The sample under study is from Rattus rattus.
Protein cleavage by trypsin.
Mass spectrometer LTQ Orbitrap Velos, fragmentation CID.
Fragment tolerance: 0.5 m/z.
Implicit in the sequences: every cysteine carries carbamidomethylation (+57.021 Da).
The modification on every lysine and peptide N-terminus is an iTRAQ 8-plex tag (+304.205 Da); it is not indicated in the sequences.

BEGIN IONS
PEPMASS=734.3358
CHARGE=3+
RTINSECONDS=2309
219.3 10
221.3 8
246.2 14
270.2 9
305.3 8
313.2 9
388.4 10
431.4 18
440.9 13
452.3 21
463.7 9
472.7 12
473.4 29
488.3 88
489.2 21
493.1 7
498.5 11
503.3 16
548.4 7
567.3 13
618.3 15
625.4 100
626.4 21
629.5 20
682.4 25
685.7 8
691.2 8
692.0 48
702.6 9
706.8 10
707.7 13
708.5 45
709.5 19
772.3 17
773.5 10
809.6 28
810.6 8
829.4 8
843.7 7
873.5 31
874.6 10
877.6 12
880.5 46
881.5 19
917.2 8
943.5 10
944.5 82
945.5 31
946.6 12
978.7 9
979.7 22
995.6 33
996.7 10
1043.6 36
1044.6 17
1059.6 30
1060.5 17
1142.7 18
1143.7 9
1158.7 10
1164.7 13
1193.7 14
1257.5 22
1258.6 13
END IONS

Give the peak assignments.
y2 +AR = 246.2, y4 +NA = 431.4, y5 +G = 488.3, y6 +H = 625.4, y6^2 = 313.2, y7 +M[Oxidation] = 772.3, y8 +T = 873.5, y10 +DA = 1059.6, y11 +V = 1158.7, b1 +M[Oxidation] = 452.3, b2 +D = 567.3, b3 +D = 682.4, b4 +F = 829.4, b6 +DV = 1043.6, b7 +V = 1142.7, b15^2 = 978.7, y12^2 or b8^2 = 629.5, y9 or b5 = 944.5, y5 13C = 489.2, y6 13C = 626.4, y7 13C = 773.5, y8 13C = 874.6, b6 13C = 1044.6, y10 13C = 1060.5, b7 13C = 1143.7

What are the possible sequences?
* M[Oxidation]DDFDVVDATM[Oxidation]HGNAAR - 0.99

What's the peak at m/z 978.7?
m/z 978.7 is due to b15^2, that is, the first 15 residues (MDDFDVVDATMHGNA), charge 2+.

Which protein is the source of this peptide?
Histone-lysine N-methyltransferase 2B (Kmt2b, A0A0G2K1E3, Rattus norvegicus), residues 2632 to 2648 (shared; other genes: 1).